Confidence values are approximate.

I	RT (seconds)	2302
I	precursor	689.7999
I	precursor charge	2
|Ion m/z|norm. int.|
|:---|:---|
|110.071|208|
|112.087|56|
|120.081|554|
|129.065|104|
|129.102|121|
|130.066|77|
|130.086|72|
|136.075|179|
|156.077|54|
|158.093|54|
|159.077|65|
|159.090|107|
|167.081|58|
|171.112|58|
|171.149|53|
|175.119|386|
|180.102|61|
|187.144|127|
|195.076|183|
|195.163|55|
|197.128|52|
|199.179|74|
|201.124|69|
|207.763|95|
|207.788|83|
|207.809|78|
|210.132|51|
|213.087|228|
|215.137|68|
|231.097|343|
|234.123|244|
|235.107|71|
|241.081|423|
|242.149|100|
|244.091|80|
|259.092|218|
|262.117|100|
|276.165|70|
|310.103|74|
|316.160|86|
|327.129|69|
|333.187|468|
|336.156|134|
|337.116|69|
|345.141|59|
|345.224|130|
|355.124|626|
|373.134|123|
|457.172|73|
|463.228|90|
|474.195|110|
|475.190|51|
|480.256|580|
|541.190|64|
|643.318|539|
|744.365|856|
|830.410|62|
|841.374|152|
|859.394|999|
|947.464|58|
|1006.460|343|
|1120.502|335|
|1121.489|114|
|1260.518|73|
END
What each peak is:
  859.39 y7
  744.37 y6
  355.12 b3-H2O
  480.26 y4
  120.08 imm F
  643.32 y5
  333.19 y3
  241.08 b2-H2O
  175.12 y1
  231.10 a2
  1006.46 y8
  1120.50 y9
  234.12 NF-CO internal
  259.09 b2
  136.08 imm Y
  841.37 y7-H2O
  373.13 b3
  262.12 NF internal
  463.23 y4-NH3
  316.16 y3-NH3
  244.09 EN internal
  276.17 y2
  159.08 GT internal
  345.14 a3
  112.09 imm R-NH3
  158.09 y1-NH3
Peptide call: EENFDTYFGTR - 0.99
Mods: none; Formula: C61H83N15O22; Cleavages seen: 9 of 10; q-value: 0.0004; Peptide ends: one end was not made by the enzyme; Order taken from the database: none

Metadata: The peptides result from digestion with trypsin. Data were collected with HCD fragmentation on Q Exactive.